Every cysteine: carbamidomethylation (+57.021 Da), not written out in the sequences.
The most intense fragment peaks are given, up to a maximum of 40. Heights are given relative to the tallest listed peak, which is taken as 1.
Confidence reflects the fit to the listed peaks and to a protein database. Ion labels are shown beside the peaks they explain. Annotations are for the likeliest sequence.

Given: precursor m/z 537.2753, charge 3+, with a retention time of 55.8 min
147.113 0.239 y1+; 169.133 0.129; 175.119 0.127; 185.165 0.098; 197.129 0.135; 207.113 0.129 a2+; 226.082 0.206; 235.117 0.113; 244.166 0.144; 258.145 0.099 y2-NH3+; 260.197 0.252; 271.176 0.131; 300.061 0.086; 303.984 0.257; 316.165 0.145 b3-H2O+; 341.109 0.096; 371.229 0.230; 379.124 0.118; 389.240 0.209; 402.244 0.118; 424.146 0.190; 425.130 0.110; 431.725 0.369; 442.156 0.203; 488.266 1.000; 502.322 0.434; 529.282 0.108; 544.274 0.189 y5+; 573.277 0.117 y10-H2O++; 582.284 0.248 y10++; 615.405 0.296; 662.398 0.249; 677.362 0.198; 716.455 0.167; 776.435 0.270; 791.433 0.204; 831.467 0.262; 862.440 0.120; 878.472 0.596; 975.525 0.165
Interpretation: FSVLPHTFHPGDQK
Probability: 0.60
Next best: nothing close
Observed mass: 1608.804 Da

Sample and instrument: organism=Bos taurus. Enzyme used for proteolysis: trypsin. Measured on Q Exactive HF (HCD).